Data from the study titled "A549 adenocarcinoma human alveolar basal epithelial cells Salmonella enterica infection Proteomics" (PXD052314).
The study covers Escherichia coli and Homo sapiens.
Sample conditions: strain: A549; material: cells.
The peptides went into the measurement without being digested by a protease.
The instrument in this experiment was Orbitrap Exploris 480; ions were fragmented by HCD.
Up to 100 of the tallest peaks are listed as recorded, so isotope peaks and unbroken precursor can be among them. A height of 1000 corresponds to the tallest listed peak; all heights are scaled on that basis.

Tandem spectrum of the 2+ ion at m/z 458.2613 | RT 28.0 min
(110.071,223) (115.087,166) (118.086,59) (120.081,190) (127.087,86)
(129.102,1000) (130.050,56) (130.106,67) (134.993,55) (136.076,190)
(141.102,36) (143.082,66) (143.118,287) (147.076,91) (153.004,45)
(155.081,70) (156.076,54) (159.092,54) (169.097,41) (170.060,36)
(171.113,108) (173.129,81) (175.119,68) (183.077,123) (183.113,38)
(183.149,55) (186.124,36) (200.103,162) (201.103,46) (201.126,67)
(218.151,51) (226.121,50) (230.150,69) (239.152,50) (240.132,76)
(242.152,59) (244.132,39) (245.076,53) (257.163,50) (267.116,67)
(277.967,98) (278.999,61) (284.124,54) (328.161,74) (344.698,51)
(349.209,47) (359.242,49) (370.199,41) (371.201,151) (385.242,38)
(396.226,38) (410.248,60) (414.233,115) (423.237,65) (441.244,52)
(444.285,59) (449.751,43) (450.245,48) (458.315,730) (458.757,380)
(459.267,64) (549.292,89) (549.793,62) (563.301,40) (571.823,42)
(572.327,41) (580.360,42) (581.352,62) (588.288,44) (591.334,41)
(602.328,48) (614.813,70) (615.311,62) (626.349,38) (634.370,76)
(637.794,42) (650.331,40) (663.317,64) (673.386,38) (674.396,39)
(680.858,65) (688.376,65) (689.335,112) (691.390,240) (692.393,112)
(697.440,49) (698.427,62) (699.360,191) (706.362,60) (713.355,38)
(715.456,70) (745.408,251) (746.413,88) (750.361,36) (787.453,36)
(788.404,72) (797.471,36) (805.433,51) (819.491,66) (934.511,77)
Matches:
* AVGPEITKT	98%
Modifications: none
Elemental formula: C40H70N10O14
Cleavages seen: 4 of 8
Protein match: Serine/threonine-protein phosphatase 2A 65 kDa regulatory subunit A alpha isoform (PPP2R1A, P30153)
Protein positions: 273-281
Taxon: Homo sapiens
Measured neutral mass: 914.508 Da
Annotation:
* 349.209 = y3
* 591.334 = y5
* 688.376 = y6
* 344.698 = y6(2+)
* 745.408 = y7
* 171.113 = b2
* 230.150 = y2-H2O
* 444.285 = y4-H2O
* 414.233 = y8-NH3(2+)
* 549.292 = b6-H2O
* 143.118 = a2
* 449.751 = prec-NH3(2+)
* 746.413 = y7 13C